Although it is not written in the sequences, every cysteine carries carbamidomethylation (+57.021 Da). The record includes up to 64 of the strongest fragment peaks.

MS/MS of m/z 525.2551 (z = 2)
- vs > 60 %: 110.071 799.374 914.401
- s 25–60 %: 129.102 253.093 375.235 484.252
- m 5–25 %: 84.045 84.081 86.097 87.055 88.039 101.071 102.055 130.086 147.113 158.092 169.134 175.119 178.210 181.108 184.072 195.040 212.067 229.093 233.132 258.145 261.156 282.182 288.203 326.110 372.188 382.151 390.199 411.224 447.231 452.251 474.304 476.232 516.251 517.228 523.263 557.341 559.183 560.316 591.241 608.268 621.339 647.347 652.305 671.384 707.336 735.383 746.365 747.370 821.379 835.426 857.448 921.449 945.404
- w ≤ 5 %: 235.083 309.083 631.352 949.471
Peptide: QGENM[+15.9949]VSIR, probability 0.99
Modified residues: oxidation on M5 | Monoisotopic mass: 1048.4971 Da | Precursor error: -1.4 ppm | Matched intensity: 23% | Bond coverage: 7 of 8 | Neutral mass: 1048.496 Da | Order not shown by the fragments: G2-E3
Labelled peaks: 84.05 immonium E-H2O, 86.10 immonium L/I, 87.06 immonium N, 101.07 a1, 102.06 immonium E, 158.09 a2, 175.12 y1, 288.20 y2, 375.24 y3, 474.30 y4, 516.25 p-H2O++, 557.34 y5-CH4SO, 559.18 b5-NH3, 621.34 y5, 671.38 y6-CH4SO, 735.38 y6, 857.45 y8-CH4SO, 921.45 y8

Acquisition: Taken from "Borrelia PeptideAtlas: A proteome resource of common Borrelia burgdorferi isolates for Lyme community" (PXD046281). The sample derives from Borreliella burgdorferi. The sample: run type: fraction series; strain: B31-5A4; extract: total proteome, high pH reversed-phase fractionation; fraction: fraction 8.